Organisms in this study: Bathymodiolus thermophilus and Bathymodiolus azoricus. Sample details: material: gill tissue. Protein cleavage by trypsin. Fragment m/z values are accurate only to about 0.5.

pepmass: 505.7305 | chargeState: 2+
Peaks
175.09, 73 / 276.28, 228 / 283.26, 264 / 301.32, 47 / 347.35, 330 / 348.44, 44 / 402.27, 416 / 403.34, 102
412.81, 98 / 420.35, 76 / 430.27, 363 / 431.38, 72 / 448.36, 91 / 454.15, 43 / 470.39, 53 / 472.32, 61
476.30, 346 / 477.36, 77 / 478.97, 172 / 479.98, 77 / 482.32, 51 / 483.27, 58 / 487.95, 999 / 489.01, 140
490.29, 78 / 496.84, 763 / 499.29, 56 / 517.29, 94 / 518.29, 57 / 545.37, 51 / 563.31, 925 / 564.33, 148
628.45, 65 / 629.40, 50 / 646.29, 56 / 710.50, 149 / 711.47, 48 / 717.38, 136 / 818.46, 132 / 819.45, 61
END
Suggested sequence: EGNFSEATR
Certainty: secure, 99%
Formula: C41H63N13O17; Calculated monoisotopic mass: 1009.4465 Da; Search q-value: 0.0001; Observed mass: 1009.446 Da
Peak labels: {"175.09": "y(1)", "276.28": "y(2)", "283.26": "b(3)-18", "301.32": "b(3)", "347.35": "y(3)", "412.81": "y(7)(2+)", "420.35": "a(4)", "430.27": "b(4)-18", "448.36": "b(4)", "476.30": "y(4)", "477.36": "y(4) 13C", "496.84": "p-18(2+)", "517.29": "b(5)-18", "545.37": "y(5)-18", "563.31": "y(5)", "564.33": "y(5) 13C", "646.29": "b(6)-18", "710.50": "y(6)", "711.47": "y(6) 13C", "717.38": "b(7)-18", "818.46": "b(8)-18"}